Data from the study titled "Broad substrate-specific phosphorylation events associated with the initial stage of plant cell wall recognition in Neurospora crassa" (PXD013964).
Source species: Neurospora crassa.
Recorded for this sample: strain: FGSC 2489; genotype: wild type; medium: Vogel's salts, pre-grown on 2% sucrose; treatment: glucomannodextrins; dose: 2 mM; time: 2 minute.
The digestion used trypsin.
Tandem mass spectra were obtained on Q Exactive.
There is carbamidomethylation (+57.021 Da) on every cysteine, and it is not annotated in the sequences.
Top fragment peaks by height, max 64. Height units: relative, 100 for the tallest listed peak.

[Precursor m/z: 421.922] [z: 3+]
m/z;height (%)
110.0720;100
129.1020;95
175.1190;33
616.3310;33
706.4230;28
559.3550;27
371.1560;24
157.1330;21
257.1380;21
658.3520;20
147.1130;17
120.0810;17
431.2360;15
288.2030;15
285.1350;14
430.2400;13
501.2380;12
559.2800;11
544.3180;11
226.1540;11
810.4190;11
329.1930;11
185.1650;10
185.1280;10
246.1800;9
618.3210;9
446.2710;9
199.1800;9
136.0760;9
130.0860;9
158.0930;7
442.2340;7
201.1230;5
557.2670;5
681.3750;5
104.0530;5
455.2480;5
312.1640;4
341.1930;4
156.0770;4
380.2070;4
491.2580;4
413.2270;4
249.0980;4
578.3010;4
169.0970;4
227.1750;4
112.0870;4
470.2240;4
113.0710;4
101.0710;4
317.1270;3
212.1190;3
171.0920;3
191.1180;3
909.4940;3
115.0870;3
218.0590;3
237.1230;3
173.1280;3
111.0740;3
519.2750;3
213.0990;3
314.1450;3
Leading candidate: KLLVEHIQQR, 99%
Monoisotopic mass: 1262.7459 Da
Intensity explained: 27%
Bonds covered: 6 of 9
Organism: Neurospora crassa
Fragment ions:
110.0720,imm. H
175.1190,y1
431.2360,y3
544.3180,y4
810.4190,y6
158.0930,y1-NH3
681.3750,y5
455.2480,y7^2+
341.1930,y5^2+
413.2270,y3-H2O
112.0870,imm. R-NH3
101.0710,imm. Q
909.4940,y7
111.0740,imm. H isotope